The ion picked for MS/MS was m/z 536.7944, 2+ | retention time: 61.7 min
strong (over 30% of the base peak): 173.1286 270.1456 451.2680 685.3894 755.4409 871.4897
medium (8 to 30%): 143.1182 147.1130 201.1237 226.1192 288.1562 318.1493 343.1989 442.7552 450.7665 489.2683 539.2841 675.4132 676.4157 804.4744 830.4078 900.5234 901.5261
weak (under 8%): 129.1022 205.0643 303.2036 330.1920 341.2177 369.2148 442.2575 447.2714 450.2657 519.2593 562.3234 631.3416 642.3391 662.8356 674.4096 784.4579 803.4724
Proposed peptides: {"M(ox)GLPVPVTSR": "toss-up, 60%"}
Annotation:
y7: 755.44
b3: 318.15
y7-18^2+: 369.21
b2: 205.06
Probable co-eluting peptide: SISVPVGEGVK/2 at m/z 536.31, with y1 147.11, b2 201.12, b3 288.16, y3 303.20, y5 489.27, y7 685.39, y8 784.46, y9 871.49

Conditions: Biological source: Mycobacterium tuberculosis H37Rv. Enzyme: trypsin. Analysis was carried out on Orbitrap Eclipse.